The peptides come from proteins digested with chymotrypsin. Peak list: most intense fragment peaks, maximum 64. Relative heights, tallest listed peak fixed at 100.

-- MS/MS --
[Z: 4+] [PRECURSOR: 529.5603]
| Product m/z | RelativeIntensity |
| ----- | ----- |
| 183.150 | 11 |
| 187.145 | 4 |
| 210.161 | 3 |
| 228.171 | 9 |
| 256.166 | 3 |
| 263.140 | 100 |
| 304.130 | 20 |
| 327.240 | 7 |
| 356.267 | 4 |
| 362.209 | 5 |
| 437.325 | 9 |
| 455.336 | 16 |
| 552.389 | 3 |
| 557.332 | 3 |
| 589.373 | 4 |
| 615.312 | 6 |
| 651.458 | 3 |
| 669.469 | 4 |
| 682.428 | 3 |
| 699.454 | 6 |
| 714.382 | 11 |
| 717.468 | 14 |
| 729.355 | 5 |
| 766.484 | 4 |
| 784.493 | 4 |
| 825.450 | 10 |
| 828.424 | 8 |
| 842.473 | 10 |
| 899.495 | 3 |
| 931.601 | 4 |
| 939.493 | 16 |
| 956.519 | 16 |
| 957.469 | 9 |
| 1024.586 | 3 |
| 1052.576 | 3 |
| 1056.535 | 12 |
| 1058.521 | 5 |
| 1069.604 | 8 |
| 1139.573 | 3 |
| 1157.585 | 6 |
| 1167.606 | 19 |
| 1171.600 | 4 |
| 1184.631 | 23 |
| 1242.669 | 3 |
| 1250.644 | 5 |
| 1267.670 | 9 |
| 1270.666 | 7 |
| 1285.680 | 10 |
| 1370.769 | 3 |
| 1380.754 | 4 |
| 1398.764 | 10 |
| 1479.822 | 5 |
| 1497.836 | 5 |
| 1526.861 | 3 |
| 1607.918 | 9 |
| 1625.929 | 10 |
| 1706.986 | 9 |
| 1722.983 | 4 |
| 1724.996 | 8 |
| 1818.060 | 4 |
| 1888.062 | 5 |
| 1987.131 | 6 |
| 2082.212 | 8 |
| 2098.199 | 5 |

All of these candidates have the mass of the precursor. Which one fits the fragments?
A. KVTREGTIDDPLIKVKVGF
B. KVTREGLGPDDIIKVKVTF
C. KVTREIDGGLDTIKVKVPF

Choice C (KVTREIDGGLDTIKVKVPF).

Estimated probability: 99%
Interpreted peaks: b2-18 = 210.16, b2 = 228.17, y2 = 263.14, VKV internal = 327.24, KVK internal = 356.27, y3 = 362.21, KVKV internal = 455.34, y5 = 589.37, y6 = 717.47, b7-17 = 825.45, b7 = 842.47, b8 = 899.50, y8 = 931.60, b9-17 = 939.49, b9 = 956.52, b10-17 = 1052.58, b10 = 1069.60, b11-17 = 1167.61, b11 = 1184.63, b12-18 = 1267.67, b12 = 1285.68, y13-18 = 1370.77, b13-18 = 1380.75, b13 = 1398.76, b14 = 1526.86, b15-18 = 1607.92, b15 = 1625.93, y17 = 1888.06, y18 = 1987.13